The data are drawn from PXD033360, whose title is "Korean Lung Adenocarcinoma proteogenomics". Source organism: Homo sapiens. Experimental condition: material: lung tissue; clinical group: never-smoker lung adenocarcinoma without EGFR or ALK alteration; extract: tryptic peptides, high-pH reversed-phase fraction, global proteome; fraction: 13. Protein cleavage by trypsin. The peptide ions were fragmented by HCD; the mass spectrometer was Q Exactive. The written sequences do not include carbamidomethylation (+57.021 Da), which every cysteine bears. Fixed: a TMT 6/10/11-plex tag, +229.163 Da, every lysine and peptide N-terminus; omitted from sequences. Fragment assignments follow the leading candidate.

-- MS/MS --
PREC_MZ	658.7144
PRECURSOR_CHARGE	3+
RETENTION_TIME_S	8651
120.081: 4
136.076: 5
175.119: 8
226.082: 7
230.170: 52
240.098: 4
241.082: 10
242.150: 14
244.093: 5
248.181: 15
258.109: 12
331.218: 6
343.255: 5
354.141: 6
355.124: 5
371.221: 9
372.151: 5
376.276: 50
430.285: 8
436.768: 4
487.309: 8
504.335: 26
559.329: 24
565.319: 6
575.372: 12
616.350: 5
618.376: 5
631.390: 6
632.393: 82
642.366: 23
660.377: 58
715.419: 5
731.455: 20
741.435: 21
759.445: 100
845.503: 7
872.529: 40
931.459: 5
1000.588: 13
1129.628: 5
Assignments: 376.276 is y1+, 504.335 is y2+, 575.372 is y3+, 632.393 is y4+, 731.455 is y5+, 845.503 is y6+, 331.218 is b1+, 430.285 is b2+, 559.329 is b3+, 660.377 is b4+, 759.445 is b5+, 872.529 is b6+, 1000.588 is b7+, 1129.628 is b8+, 487.309 is y2-NH3+, 642.366 is b4-H2O+, 741.435 is b5-H2O+, 226.082 is internal EN-H2O, 240.098 is internal QE-H2O, 242.150 is internal IQ, 244.093 is internal EN, 258.109 is internal QE, 354.141 is internal QEN-H2O, 372.151 is internal QEN, 230.170 is tag ion
Sequence: TVETVIQENVGAQK (confidence 99%)
Modifications: only the fixed ones | Chemical formula: C80[13C]8H150N20[15N]2O28 | Monoisotopic mass: 1973.1199 Da | Mass error: +0.7 ppm | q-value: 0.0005 | Protein's organism: Homo sapiens | Precursor neutral mass: 1973.121 Da | Specificity: one end was not made by the enzyme | Order taken from the database: none